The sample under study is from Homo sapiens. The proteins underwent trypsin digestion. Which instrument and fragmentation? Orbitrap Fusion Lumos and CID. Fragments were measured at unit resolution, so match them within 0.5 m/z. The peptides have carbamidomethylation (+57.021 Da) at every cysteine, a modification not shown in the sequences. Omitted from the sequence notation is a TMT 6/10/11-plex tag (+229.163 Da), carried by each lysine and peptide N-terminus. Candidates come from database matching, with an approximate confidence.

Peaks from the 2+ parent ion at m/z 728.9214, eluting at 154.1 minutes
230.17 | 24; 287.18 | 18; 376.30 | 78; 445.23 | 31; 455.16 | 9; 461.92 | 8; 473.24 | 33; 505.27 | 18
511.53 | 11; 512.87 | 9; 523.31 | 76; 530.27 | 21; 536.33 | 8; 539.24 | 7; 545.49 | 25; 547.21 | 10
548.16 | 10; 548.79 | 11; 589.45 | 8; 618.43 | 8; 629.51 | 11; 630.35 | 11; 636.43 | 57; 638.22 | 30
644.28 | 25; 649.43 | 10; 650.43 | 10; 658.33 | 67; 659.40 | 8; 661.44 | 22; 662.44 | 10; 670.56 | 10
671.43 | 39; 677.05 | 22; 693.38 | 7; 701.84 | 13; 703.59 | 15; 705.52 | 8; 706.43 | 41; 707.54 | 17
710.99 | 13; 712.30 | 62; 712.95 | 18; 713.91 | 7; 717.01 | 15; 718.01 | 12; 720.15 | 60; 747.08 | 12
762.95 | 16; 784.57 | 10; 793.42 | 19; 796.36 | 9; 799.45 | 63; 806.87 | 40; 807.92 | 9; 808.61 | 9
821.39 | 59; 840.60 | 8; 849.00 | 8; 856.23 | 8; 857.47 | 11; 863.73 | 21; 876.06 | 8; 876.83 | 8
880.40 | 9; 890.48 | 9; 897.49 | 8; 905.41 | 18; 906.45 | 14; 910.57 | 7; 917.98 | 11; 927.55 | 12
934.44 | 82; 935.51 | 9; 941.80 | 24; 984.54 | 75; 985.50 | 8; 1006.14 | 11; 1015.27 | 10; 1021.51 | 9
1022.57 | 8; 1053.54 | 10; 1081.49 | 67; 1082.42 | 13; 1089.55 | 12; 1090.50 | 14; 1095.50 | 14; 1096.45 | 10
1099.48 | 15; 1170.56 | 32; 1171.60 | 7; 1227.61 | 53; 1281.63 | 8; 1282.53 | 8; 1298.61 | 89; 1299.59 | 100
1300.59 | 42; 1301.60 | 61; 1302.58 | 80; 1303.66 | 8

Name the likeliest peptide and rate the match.
GWGQYLFK
P(correct): 99%

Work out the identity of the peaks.
b1: 287.18
y1: 376.30
a2: 445.23
b2-H2O: 455.16
b2: 473.24
y2-H2O: 505.27
y2: 523.31
b3: 530.27
y3-H2O: 618.43
y3: 636.43
b4: 658.33
b4+i: 659.40
precursor-H2O^2: 720.15
a5: 793.42
y4: 799.45
b5: 821.39
y5-NH3: 910.57
y5: 927.55
b6: 934.44
b6+i: 935.51
y6: 984.54
y6+i: 985.50
a7: 1053.54
b7: 1081.49
b7+i: 1082.42
y7: 1170.56
y7+i: 1171.60

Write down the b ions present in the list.
b1, b2, b3, b4, b5, b6 and b7.

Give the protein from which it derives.
F-box/WD repeat-containing protein 1A (BTRC, Q9Y297), residues 247 to 254.